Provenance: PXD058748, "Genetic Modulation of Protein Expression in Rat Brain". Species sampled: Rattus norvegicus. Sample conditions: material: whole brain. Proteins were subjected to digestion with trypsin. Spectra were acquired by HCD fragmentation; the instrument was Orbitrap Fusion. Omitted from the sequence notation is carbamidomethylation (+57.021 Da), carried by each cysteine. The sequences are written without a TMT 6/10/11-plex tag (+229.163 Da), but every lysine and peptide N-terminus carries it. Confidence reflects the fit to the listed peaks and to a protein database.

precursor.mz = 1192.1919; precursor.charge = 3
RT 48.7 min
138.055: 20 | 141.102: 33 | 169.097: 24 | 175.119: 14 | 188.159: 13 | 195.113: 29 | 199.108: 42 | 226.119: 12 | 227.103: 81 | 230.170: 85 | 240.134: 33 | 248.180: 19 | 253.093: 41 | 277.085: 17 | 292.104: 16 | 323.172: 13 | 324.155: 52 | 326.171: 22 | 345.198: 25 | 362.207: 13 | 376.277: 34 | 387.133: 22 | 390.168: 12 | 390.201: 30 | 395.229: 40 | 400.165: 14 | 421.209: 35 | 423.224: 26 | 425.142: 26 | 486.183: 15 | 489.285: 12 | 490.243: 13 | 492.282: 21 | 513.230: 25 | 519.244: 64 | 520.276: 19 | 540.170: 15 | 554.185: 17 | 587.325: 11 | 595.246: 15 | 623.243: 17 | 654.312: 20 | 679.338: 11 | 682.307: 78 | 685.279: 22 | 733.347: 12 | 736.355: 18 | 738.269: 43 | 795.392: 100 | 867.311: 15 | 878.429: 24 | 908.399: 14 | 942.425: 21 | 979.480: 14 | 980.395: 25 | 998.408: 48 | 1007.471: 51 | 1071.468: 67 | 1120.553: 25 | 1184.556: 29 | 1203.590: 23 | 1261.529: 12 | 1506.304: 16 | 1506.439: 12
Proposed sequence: CEYLM(+15.99)ELM(+15.99)TPAACPEPPPEVPTDGDHDEL
Match confidence: 90%
Modified residues: oxidation on M5 and oxidation on M8
Formula: C149[13C]4H233N34[15N]O55S4
Theoretical neutral mass: 3573.5499 Da
Backbone bonds with an ion: 10 of 28
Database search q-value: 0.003
Source protein: Glucosidase 2 subunit beta (Prkcsh, F7EM53)
Measured neutral mass: 3573.554 Da
Order not fixed by the main ion series: M8-V20, P21-D23, G24-D25, H26-L29
Peaks accounted for:
138.055: 20 [unassigned] | 141.102: 33 [unassigned] | 169.097: 24 [unassigned] | 175.119: 14 [unassigned] | 188.159: 13 [unassigned] | 195.113: 29 [unassigned] | 199.108: 42 [unassigned] | 226.119: 12 [unassigned] | 227.103: 81 [unassigned] | 230.170: 85 [cleaved tag] | 240.134: 33 [int(PAA)] | 248.180: 19 [unassigned] | 253.093: 41 [unassigned] | 277.085: 17 [unassigned] | 292.104: 16 [unassigned] | 323.172: 13 [unassigned] | 324.155: 52 [int(PEP)] | 326.171: 22 [int(PEV)] | 345.198: 25 [unassigned] | 362.207: 13 [a1] | 376.277: 34 [unassigned] | 387.133: 22 [int(CPE)] | 390.168: 12 [int(LM(+15.99)E)] | 390.201: 30 [b1] | 395.229: 40 [unassigned] | 400.165: 14 [int(PAAC)] | 421.209: 35 [int(PEPP)] | 423.224: 26 [int(PPEV)] | 425.142: 26 [int(DGDH)] | 486.183: 15 [int(PTDGD)] | 489.285: 12 [unassigned] | 490.243: 13 [unassigned] | 492.282: 21 [unassigned] | 513.230: 25 [y4] | 519.244: 64 [b2] | 520.276: 19 [int(PPPEV)] | 540.170: 15 [unassigned] | 554.185: 17 [unassigned] | 587.325: 11 [unassigned] | 595.246: 15 [unassigned] | 623.243: 17 [int(PTDGDH)] | 654.312: 20 [a3] | 679.338: 11 [unassigned] | 682.307: 78 [b3] | 685.279: 22 [y6] | 733.347: 12 [unassigned] | 736.355: 18 [unassigned] | 738.269: 43 [unassigned] | 795.392: 100 [b4] | 867.311: 15 [unassigned] | 878.429: 24 [b5-64] | 908.399: 14 [unassigned] | 942.425: 21 [b5] | 979.480: 14 [unassigned] | 980.395: 25 [y9-18] | 998.408: 48 [y9] | 1007.471: 51 [b6-64] | 1071.468: 67 [b6] | 1120.553: 25 [b7-64] | 1184.556: 29 [b7] | 1203.590: 23 [unassigned] | 1261.529: 12 [unassigned] | 1506.304: 16 [unassigned] | 1506.439: 12 [unassigned]